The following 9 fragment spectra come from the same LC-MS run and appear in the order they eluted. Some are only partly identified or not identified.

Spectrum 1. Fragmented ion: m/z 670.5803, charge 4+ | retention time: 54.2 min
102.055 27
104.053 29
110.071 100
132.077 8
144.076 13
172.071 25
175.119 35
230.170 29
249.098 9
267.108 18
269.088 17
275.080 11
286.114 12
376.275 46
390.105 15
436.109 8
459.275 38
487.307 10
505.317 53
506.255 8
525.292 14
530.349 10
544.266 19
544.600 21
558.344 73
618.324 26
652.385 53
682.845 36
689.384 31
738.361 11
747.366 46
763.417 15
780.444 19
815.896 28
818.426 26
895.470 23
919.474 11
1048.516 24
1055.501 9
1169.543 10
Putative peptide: none found

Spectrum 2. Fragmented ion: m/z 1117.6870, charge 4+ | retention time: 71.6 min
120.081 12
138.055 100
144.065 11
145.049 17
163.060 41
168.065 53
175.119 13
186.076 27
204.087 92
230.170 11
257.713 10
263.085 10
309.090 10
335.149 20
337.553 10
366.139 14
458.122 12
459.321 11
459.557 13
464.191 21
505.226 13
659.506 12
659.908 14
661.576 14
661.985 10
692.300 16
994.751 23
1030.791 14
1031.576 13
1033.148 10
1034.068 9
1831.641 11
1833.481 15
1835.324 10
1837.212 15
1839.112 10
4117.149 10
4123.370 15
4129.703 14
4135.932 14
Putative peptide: no reliable match

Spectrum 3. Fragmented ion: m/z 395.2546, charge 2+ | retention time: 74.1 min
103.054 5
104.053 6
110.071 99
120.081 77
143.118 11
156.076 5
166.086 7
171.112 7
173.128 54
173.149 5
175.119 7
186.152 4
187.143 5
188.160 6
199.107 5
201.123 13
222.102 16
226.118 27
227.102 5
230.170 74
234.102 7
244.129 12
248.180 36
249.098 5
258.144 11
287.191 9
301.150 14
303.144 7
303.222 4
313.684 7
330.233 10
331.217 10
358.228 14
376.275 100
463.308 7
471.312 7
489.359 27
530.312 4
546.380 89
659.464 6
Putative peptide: unidentified

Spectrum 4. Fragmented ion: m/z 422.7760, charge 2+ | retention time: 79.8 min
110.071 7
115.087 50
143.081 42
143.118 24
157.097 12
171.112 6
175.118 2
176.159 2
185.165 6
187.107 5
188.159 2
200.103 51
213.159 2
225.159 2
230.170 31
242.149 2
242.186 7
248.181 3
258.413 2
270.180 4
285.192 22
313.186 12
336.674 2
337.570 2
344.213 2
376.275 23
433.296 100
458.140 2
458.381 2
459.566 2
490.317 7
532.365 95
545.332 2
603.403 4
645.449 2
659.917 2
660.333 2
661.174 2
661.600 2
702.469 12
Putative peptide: unidentified

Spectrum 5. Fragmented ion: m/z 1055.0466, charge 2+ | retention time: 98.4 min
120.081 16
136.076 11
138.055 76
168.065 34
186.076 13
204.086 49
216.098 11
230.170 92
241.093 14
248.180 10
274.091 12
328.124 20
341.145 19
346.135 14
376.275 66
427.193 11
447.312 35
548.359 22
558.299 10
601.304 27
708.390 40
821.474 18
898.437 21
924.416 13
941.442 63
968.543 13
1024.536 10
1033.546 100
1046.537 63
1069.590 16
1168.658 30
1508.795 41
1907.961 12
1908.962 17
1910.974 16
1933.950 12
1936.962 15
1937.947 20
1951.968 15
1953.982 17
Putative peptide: no peptide assigned

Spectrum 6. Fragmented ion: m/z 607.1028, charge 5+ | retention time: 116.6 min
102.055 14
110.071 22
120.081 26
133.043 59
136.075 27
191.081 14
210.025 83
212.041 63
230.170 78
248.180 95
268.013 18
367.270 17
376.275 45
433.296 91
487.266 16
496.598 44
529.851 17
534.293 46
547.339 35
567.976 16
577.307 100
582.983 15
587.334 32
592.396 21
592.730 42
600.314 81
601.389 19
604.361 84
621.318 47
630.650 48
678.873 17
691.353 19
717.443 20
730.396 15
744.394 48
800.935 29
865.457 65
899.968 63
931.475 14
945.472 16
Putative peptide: unknown

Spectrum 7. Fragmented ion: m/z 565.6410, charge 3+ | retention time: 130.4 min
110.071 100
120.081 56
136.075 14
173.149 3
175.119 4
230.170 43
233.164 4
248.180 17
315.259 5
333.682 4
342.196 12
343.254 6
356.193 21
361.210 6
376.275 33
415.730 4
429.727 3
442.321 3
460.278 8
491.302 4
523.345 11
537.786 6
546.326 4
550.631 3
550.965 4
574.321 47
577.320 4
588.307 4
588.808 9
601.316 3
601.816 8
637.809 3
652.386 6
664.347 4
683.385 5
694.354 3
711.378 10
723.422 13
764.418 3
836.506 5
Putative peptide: unassigned
Some peaks fit a peptide that may have been co-isolated: (+229.16)-MVNHFIAEFK(+229.16), charge 3, m/z 565.32; its peaks: y1 376.275, b2 460.278, y2 523.345, b3 574.321, y3 652.386, b4 711.378, y4 723.422, y5 836.506

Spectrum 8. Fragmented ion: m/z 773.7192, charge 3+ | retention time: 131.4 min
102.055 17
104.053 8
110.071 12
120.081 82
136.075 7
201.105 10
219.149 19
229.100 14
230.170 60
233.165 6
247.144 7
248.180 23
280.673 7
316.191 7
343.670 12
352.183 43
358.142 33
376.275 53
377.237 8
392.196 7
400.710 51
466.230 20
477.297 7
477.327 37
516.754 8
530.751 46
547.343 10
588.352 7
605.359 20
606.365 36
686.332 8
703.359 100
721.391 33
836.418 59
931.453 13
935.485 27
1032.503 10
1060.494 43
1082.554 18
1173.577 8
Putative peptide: (+229.16)-FM(+15.99)QDPMEIFVDDETK(+229.16)
Conf.: 0.50
Alternative assignments: (+229.16)-FMQDPM(+15.99)EIFVDDETK(+229.16) 0.40
These differ only in where the modification sits.
Protein: Spliceosome RNA helicase Ddx39b (Ddx39b, Q9Z1N5)
Assigned peaks (top candidate):
* 376.275 = y1
* 477.327 = y2
* 606.365 = y3
* 721.391 = y4
* 836.418 = y5
* 935.485 = y6
* 1082.554 = y7
* 377.237 = b1
* 588.352 = y3-H2O
* 703.359 = b4-CH4SO
* 931.453 = b6-CH4SO
* 1060.494 = b7-CH4SO
* 1173.577 = b8-CH4SO
* 358.142 = internal PME
* 102.055 = imm E
* 104.053 = imm M
* 120.081 = imm F
* 230.170 = intact tag

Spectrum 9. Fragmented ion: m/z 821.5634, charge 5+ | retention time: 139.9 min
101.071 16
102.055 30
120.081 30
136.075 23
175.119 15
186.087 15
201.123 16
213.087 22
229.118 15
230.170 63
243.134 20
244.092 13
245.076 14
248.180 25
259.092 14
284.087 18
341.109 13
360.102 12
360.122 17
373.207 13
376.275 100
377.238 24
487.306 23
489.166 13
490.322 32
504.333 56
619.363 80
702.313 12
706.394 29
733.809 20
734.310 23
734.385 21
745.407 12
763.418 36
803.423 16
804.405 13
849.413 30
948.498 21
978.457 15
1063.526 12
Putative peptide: none found

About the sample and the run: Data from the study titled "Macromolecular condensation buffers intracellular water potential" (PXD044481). Sample from Mus musculus. Sample conditions: material: primary lung fibroblasts; tmt channels: control, hypoosmotic, hyperosmotic, low temperature, high temperature (duplicates) mixed in one run. Cleavage enzyme: trypsin. Precursors were fragmented using HCD; instrument: Q Exactive.